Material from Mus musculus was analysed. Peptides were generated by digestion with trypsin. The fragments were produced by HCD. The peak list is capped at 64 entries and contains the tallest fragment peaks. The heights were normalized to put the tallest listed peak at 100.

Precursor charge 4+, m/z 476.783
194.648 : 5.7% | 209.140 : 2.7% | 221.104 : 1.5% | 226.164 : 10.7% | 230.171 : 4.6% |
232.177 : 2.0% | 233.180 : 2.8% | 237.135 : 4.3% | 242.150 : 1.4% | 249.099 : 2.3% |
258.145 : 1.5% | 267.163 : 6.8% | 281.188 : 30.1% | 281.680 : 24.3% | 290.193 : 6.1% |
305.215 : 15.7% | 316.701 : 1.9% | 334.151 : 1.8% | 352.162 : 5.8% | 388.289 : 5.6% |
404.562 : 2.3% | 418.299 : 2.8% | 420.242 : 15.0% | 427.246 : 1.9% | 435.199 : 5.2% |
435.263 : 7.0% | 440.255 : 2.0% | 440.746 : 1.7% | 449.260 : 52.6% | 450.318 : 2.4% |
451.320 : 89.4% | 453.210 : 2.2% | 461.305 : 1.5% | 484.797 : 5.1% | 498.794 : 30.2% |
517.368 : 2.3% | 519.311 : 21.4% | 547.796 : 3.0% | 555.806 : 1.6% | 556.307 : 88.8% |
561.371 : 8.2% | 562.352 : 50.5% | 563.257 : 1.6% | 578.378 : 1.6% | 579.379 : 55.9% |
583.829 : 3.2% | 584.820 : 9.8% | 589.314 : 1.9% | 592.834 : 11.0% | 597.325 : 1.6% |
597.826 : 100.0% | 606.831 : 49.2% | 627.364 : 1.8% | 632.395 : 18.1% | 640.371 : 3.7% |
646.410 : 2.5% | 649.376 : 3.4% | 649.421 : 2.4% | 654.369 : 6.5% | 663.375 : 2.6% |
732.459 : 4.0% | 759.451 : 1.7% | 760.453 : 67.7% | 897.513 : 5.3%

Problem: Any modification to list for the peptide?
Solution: Yes. Modification entry: a TMTpro tag on the N-terminus and a TMTpro tag on K11.

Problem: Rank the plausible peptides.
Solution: [TMTpro]-DVLQHVDTIQK[TMTpro] - 0.99

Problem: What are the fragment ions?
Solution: [(451.320, "y1"), (226.164, "y1++"), (579.379, "y2"), (290.193, "y2++"), (420.242, "b1"), (519.311, "b2"), (632.395, "b3"), (760.453, "b4"), (897.513, "b5"), (449.260, "b5++"), (498.794, "b6++"), (556.307, "b7++"), (606.831, "b8++"), (663.375, "b9++"), (561.371, "y2-H2O"), (562.352, "y2-NH3"), (281.680, "y2-NH3++"), (440.255, "b5-H2O++"), (440.746, "b5-NH3++"), (547.796, "b7-NH3++"), (597.826, "b8-H2O++"), (654.369, "b9-H2O++"), (732.459, "a4"), (209.140, "internal HV-CO"), (237.135, "internal HV"), (242.150, "internal LQ"), (352.162, "internal HVD"), (453.210, "internal HVDT"), (305.215, "tag ion")]

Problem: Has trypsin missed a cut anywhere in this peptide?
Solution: There are none.

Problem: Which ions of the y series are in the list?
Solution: y1 and y2.

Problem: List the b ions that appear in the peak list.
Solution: b1, b2, b3, b4, b5, b6, b7, b8 and b9.

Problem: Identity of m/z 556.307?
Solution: The ion at m/z 556.307 is b7++, corresponding to the first 7 residues (DVLQHVD), charge 2+.